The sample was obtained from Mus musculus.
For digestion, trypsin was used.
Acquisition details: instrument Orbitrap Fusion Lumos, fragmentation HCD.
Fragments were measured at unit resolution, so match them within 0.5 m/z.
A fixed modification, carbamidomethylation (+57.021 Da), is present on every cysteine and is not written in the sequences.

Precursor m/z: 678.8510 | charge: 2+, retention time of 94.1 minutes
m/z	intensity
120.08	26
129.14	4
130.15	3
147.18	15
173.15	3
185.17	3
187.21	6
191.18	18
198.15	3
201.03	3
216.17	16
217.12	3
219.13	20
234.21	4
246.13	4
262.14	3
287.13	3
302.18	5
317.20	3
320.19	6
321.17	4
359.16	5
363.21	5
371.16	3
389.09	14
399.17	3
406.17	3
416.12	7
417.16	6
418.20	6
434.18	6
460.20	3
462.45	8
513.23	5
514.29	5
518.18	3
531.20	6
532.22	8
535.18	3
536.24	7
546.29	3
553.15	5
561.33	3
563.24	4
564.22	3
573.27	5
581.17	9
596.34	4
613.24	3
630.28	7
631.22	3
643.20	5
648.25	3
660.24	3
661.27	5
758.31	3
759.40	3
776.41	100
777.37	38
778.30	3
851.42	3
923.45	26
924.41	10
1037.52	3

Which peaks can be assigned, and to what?
- 129.14: y1-H2O
- 147.18: y1
- 191.18: a2
- 201.03: b2-H2O
- 219.13: b2
- 246.13: y2
- 302.18: b3-H2O
- 317.20: y3
- 320.19: b3
- 389.09: y7(2+)
- 406.17: a4
- 416.12: b4-H2O
- 418.20: y4
- 434.18: b4
- 462.45: y8(2+)
- 532.22: y5
- 563.24: b5-H2O
- 581.17: b5
- 660.24: b6-H2O
- 758.31: y7-H2O
- 776.41: y7
- 777.37: y7+i
- 923.45: y8
- 924.41: y8+i
- 1037.52: y9

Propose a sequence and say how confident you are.
- FATNFPFNTAVK (prob. 0.99)

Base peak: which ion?
The peak at m/z 776.41 is y7: the last 7 residues (PFNTAVK), charge 1+.

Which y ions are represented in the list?
y1, y2, y3, y4, y5, y7, y8 and y9.